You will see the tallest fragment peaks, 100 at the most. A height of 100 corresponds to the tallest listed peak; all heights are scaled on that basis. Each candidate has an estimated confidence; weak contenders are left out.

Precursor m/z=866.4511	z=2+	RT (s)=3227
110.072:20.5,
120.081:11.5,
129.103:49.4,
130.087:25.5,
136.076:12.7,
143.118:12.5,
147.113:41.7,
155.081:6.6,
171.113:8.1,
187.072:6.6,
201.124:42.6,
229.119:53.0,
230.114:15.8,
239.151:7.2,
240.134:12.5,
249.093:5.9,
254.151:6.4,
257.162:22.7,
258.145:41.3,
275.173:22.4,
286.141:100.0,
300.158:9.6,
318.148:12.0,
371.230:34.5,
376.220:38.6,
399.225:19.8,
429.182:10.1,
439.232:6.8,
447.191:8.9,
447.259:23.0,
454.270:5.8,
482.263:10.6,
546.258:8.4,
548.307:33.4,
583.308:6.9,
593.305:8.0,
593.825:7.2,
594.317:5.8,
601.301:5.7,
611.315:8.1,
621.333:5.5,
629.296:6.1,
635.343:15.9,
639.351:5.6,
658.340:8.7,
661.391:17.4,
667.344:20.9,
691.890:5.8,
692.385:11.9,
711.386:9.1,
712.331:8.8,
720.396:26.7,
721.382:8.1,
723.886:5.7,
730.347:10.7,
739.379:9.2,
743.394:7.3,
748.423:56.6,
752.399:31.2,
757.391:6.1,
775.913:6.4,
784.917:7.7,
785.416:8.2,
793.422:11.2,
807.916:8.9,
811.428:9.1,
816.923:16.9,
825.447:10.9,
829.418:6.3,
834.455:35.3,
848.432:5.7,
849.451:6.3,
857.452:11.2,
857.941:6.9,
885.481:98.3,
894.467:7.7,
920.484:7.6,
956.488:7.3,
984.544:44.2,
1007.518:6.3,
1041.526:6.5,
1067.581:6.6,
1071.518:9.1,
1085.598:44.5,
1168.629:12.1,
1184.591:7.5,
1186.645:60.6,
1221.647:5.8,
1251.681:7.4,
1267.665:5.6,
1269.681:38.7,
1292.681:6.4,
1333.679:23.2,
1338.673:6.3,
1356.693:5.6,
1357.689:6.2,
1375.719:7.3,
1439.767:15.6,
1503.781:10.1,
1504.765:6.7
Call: VEGLM(ox)TTVHSLTATQK - 0.50 / VEGLM(ox)TTVHSITATQK - 0.50
Neutral mass: 1730.888 Da
Peak assignments under the best match:
imm. H	110.07
y1-H2O	129.10
y1-NH3	130.09
internal GL-CO	143.12
y1	147.11
internal GL	171.11
internal EG	187.07
a2	201.12
b2	229.12
internal TQ	230.11
internal M(ox)T	249.09
y2-H2O	257.16
a3	258.15
y2	275.17
b3	286.14
internal EGL	300.16
internal GLM(ox)	318.15
a4	371.23
y3	376.22
b4	399.23
internal TTVH	439.23
internal EGLM(ox)	447.19
y4	447.26
b5-CH4SO	482.26
b5	546.26
y5	548.31
b6-CH4SO	583.31
y11 2+	593.83
b6-H2O	629.30
y12-CH4SO 2+	635.34
y12-H2O 2+	658.34
y6	661.39
y12 2+	667.34
y13-CH4SO 2+	691.89
y14-CH4SO 2+	720.40
y13 2+	723.89
b7-H2O	730.35
y14-H2O 2+	743.39
y7	748.42
y14 2+	752.40
y15-CH4SO 2+	784.92
y15-CH4SO 2+ isotope	785.42
y15-H2O 2+	807.92
y15 2+	816.92
b8-H2O	829.42
precursor-CH4SO 2+	834.46
precursor-H2O 2+	857.45
precursor-NH3 2+	857.94
y8	885.48
b9-CH4SO	920.48
y9	984.54
b10-CH4SO	1007.52
y10-H2O	1067.58
b10	1071.52
y10	1085.60
y11-H2O	1168.63
b11	1184.59
y11	1186.65
b12-CH4SO	1221.65
y12-CH4SO	1269.68
b13-CH4SO	1292.68
y12	1333.68
b13-H2O	1338.67
b13	1356.69
b13 isotope	1357.69
y14	1503.78

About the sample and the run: Proteolysis: trypsin. Fragmentation technique: HCD.